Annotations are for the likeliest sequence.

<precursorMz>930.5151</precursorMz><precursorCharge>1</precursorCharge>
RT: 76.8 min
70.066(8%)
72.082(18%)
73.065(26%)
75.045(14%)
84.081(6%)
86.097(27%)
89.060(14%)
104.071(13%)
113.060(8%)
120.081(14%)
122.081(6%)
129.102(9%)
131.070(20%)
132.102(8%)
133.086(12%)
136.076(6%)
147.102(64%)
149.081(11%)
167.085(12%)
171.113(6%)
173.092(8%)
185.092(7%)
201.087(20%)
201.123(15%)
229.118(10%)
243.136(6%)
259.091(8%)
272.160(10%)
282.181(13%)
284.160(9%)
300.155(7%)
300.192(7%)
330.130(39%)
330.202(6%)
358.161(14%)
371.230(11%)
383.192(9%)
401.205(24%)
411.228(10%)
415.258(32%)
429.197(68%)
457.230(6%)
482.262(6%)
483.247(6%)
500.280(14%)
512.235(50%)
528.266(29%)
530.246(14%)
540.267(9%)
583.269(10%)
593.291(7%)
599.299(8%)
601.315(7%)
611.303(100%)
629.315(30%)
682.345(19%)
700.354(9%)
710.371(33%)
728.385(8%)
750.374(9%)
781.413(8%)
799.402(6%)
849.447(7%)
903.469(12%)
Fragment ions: 132.102 y1; 201.087 b2; 330.130 b3; 429.197 b4; 528.266 b5; 629.315 b6; 728.385 b7; 611.303 b6-H2O; 710.371 b7-H2O; 781.413 b8-H2O; 173.092 a2; 401.205 a4; 601.315 a6; 272.160 int TVA; 282.181 int VVT-H2O; 300.192 int VVT; 358.161 int EEV; 371.230 int VTVA; 457.230 int EEVV; 72.082 immonium V; 86.097 immonium L/I
Assignment: AEEVVTVAL 99%
Modified residues: none
Formula: C41H71N9O15
Monoisotopic mass: 929.5070 Da
Precursor mass error: +0.9 ppm
Protein: UBX domain-containing protein 8 (UBXN8, O00124)
Position in protein: 188-196
Organism: Homo sapiens

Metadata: Taxon: Homo sapiens. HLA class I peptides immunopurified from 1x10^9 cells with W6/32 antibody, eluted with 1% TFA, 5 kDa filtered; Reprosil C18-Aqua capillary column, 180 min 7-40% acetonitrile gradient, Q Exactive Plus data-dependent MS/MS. Conditions of this sample: strain: HMy2.C1R transfected with HLA-B*40:02; material: B lymphoblastoid cells; extract: HLA class I-bound peptides (W6/32 immunoaffinity, acid elution). No digest: the peptides were measured without adding a protease. MS2 fragmentation method: HCD.